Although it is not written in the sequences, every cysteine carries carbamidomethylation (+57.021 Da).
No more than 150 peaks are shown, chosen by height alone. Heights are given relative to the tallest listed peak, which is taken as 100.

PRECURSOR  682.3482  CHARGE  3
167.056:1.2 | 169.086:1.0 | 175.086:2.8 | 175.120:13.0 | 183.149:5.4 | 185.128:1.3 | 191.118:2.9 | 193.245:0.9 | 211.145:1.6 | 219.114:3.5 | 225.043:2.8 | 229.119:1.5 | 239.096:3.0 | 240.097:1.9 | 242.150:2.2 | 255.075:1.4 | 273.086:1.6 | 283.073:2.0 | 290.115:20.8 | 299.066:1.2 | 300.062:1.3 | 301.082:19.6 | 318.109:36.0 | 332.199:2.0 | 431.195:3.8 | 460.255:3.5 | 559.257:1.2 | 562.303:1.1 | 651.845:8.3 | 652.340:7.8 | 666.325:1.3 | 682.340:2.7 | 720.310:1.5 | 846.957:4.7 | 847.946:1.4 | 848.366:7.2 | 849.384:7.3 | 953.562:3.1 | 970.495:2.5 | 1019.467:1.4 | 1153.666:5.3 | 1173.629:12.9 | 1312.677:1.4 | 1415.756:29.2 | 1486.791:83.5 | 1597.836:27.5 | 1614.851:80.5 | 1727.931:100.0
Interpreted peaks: 175.12 (y1 +R); 460.26 (y4 +GVE); 1173.63 (y10); 651.85 (y11^2 +E); 1415.76 (y12 +I); 1486.79 (y13 +A); 1614.85 (y14 +Q); 1727.93 (y15 +L); 318.11 (b2 +DW[Oxidation]); 431.20 (b3 +L); 559.26 (b4 +Q); 970.50 (y8-17); 1597.84 (y14-17); 290.12 (a2); 185.13 (AI internal); 229.12 (VE internal); 242.15 (LQ internal)
Matches:
* DW[Oxidation]LQAIESVIREEGVER 75%
* something else 25%

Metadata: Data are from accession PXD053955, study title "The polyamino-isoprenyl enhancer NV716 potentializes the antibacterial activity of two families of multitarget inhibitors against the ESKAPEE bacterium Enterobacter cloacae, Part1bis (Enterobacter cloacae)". The sample was taken from Enterobacter cloacae. Sample conditions: strain: ATCC 23355; material: cell lysate; extract: streptavidin enrichment of click-labelled proteins. Proteins were proteolysed with trypsin. MS instrument: Q Exactive Plus. Multiply charged fragments may be listed at their singly charged m/z, since the data were charge-deconvoluted.